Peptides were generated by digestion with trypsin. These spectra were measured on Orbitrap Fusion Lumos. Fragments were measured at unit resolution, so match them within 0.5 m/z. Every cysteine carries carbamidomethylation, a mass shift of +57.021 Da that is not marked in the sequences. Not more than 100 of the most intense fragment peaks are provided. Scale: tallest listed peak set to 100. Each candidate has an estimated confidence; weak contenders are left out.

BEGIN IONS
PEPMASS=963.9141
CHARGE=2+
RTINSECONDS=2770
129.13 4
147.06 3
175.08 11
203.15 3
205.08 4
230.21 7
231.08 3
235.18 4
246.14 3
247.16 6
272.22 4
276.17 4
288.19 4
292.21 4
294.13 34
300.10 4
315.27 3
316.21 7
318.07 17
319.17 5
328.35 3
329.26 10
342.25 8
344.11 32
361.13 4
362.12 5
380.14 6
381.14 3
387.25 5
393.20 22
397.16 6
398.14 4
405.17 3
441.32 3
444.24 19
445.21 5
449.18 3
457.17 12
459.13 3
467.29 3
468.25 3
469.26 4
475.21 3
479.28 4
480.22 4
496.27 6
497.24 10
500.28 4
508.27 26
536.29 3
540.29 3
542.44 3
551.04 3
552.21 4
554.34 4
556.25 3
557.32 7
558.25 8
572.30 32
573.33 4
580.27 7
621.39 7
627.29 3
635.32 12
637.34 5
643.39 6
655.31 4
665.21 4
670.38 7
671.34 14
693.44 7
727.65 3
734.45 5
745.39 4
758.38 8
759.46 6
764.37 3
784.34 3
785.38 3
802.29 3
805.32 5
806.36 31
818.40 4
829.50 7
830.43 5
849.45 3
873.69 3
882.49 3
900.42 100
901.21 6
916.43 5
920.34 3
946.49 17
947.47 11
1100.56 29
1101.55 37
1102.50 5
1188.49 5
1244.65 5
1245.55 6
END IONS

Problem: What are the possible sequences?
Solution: SDDMSM[Oxidation]GSPSSAGEQGVLR
Confidence in the match: fairly confident, 90%
Other contenders: SDDM[Oxidation]SMGSPSSAGEQGVLR (doubtful, 5%)
Too few site-determining ions to place the modification firmly.

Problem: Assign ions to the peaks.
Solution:
* 175.08 = y1 or a2
* 203.15 = b2
* 288.19 = y2
* 300.10 = b3-H2O
* 318.07 = b3
* 387.25 = y3
* 444.24 = y4
* 445.21 = y4 isotope
* 449.18 = b4
* 508.27 = a5
* 554.34 = y5-H2O
* 572.30 = y5
* 573.33 = y5 isotope
* 665.21 = b6-H2O
* 758.38 = y7
* 829.50 = y8
* 916.43 = y9
* 1100.56 = y11
* 1244.65 = y13

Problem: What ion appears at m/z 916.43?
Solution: What appears at m/z 916.43 is y9, namely the last 9 residues (SAGEQGVLR), charge 1+.

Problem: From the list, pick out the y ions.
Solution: y2, y3, y4, y5, y7, y8, y9, y11 and y13.

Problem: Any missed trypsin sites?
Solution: Count: 0.